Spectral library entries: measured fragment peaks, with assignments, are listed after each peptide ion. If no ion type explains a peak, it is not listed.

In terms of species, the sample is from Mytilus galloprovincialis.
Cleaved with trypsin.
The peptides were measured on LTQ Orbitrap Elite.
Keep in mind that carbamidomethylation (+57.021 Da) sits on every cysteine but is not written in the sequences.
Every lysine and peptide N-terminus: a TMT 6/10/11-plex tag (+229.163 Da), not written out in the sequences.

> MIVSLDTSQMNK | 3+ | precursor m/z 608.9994
101.07 7 imm. Q
104.05 4 imm. M
230.17 100 cleaved tag
333.21 8 a1
361.21 43 b1
376.27 30 y1
446.30 12 a2
473.29 4 y2-17
474.29 62 b2
490.32 56 y2
545.36 6 a3
573.36 67 b3
621.35 42 y3
632.40 5 a4
642.38 36 b4-18
660.39 73 b4
732.39 11 y4-17
749.41 10 y4
755.46 5 b5-18
773.48 14 b5
888.50 31 b6
Probability: 0.99

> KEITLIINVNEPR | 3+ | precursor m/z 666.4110
175.12 23 y1
230.17 100 cleaved tag
255.15 43 y2-17
272.17 99 y2
515.26 10 y4
614.33 10 y5
716.47 50 b2
728.37 32 y6
801.56 20 a3
841.45 36 y7
902.61 23 a4
912.59 10 b4-18
930.60 68 b4
954.54 22 y8
1043.69 96 b5
1128.77 9 a6
1156.77 30 b6
1168.67 16 y10
1269.85 14 b7
1383.90 15 b8
Probability: 0.99

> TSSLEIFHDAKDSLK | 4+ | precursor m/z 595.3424
102.05 10 imm. E
110.07 45 imm. H
120.08 42 imm. F
230.17 53 cleaved tag
331.22 4 b1
376.27 27 y1
400.16 4 internal FHD
418.25 8 b2
477.29 4 a3
487.27 5 b3-18
489.36 5 y2
505.28 40 b3
544.33 5 internal DAK
560.36 7 y6^2
576.39 14 y3
590.37 15 a4
617.87 11 y7^2
618.36 38 b4
659.35 4 internal DAKD
691.42 10 y4
719.41 18 a5
747.41 100 b5
832.49 11 a6
860.49 27 b6
1007.55 5 b7
1371.80 16 y8
Probability: 0.99